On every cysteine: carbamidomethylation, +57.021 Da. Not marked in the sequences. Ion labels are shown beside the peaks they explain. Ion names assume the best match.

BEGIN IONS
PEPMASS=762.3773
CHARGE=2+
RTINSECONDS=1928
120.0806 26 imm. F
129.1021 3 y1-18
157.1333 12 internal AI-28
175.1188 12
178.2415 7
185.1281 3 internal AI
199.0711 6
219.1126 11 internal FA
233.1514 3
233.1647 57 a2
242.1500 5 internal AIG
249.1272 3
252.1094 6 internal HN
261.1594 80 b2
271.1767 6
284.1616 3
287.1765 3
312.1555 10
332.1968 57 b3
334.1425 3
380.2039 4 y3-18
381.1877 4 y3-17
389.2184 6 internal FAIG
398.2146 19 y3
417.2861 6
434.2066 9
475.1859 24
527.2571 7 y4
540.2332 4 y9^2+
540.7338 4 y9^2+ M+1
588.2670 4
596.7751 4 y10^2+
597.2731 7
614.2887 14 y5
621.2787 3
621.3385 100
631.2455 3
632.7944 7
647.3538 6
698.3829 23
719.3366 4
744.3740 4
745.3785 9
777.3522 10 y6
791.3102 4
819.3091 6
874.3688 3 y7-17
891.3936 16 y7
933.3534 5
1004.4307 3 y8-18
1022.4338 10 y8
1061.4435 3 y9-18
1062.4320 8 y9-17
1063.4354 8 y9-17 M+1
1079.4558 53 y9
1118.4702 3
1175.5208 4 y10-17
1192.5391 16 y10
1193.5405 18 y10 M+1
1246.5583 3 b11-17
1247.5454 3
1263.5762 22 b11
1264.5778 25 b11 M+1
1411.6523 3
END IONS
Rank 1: IFAIGMNYSEHNK (very likely)
Formula: C68H102N18O20S
Share of listed intensity explained: 65%
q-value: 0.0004
Residues the ladder does not order: I1-F2, N12-K13

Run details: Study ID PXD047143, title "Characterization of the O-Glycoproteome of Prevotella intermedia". Material from Prevotella intermedia ATCC 25611 = DSM 20706 was analysed. Sample conditions: strain: ATCC 25611. The digesting enzyme was trypsin. Acquisition details: instrument Orbitrap Fusion Lumos, fragmentation HCD.